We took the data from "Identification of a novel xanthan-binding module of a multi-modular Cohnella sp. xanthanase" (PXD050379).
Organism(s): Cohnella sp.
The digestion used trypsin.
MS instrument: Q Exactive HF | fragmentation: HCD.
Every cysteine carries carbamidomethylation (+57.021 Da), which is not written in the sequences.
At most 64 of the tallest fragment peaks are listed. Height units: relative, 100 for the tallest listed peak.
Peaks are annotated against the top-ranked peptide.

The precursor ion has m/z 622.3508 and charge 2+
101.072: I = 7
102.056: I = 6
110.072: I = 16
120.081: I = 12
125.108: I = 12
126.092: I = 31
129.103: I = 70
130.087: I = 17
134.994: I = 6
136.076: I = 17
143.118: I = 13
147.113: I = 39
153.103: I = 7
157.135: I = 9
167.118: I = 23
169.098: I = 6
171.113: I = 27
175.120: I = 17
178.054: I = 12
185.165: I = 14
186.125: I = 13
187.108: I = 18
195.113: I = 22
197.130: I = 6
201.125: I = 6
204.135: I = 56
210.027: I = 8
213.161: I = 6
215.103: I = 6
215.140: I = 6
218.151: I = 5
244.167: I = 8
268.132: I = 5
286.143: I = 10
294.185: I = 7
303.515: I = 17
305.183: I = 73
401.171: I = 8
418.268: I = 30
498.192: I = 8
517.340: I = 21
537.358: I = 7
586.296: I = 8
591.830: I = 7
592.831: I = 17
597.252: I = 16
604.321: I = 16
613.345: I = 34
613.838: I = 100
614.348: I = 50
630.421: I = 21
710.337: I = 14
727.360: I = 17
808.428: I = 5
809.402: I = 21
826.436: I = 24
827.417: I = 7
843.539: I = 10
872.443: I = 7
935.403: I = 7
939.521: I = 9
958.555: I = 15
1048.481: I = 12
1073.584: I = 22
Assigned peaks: y1 = 147.113 | y2 = 204.135 | y3 = 305.183 | y4 = 418.268 | y5 = 517.340 | y6 = 630.421 | y8 = 843.539 | y9 = 958.555 | y10 = 1073.584 | b1 = 171.113 | b2 = 286.143 | b3 = 401.171 | b6 = 727.360 | b7 = 826.436 | b8 = 939.521 | y1-H2O = 129.103 | y1-NH3 = 130.087 | y2-H2O = 186.125 | y2-NH3 = 187.108 | b2-H2O = 268.132 | b4-NH3 = 498.192 | b5-NH3 = 597.252 | b6-NH3 = 710.337 | b7-H2O = 808.428 | b7-NH3 = 809.402 | a1 = 143.118 | parent-H2O++ = 613.345 | parent-NH3++ = 613.838 | internal VI-CO = 185.165 | internal IT-H2O = 197.130 | internal VI = 213.161 | internal IT = 215.140
Likeliest peptide: (ac)-KDDNVIVITGK (prob. 90%)
PTMs: acetylation on the N-terminus; Formula: C54H94N14O19; Calculated monoisotopic mass: 1242.6820 Da; Error: +4.1 ppm; From protein: Large ribosomal subunit protein uL24 (rplX, A0ABT6T993); Order not fixed by the main ion series: N4-V5